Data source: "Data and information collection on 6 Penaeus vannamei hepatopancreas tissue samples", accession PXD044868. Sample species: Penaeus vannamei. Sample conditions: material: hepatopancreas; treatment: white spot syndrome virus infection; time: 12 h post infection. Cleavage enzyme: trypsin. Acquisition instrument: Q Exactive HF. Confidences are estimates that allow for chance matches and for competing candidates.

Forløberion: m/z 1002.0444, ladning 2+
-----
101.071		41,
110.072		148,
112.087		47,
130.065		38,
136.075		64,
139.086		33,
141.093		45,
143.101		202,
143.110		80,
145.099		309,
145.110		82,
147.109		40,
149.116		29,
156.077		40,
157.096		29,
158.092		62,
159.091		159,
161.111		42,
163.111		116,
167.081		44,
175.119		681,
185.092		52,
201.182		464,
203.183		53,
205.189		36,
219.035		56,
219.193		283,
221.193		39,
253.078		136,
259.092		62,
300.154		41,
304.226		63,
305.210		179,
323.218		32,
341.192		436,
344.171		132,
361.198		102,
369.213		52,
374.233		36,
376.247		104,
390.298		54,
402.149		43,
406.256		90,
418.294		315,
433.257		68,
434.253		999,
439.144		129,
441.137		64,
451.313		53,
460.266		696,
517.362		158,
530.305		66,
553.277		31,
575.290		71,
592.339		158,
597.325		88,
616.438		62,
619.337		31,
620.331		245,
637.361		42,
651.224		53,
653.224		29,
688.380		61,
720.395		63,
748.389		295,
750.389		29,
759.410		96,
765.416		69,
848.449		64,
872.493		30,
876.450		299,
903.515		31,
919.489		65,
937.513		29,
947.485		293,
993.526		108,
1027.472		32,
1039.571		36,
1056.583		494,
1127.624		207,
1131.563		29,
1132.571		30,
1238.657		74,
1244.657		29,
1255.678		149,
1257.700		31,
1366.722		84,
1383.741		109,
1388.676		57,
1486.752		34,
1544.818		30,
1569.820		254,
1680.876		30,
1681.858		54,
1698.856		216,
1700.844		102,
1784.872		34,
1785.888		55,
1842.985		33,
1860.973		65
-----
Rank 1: [+304.2054]-EWQQAPSIALDVWR (confidence 0.90)
Chemical formula: C85[13C]7H139N24[15N]O25
Precursor error: +8.1 ppm
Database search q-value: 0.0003
Order not shown by the fragments: P6-S7
Ions assigned: y1 = 175.12; y2 = 361.20; y3 = 460.27; y4 = 575.29; y5 = 688.38; y6 = 759.41; y7 = 872.49; y9 = 1056.58; y10 = 1127.62; y11 = 1255.68; y12 = 1383.74; y13 = 1569.82; b1 = 434.25; b2 = 620.33; b3 = 748.39; b4 = 876.45; b5 = 947.49; b7 = 1131.56; b8 = 1244.66; y1-NH3 = 158.09; y2-NH3 = 344.17; y9-NH3 = 1039.57; y11-NH3 = 1238.66; y11-H2O^2+ = 619.34; y12-NH3 = 1366.72; a1 = 406.26; a2 = 592.34; a3 = 720.40; a4 = 848.45; a5 = 919.49; p-NH3^2+ = 993.53; int. PS-CO = 157.10; int. PS-H2O = 167.08; int. PS = 185.09; int. ALD = 300.15; int. APSI = 369.21; int. PSIALD = 597.33; immonium Q = 101.07; immonium R-NH3 = 112.09; immonium W = 159.09; cleaved tag = 305.21; b7 iso1 = 1132.57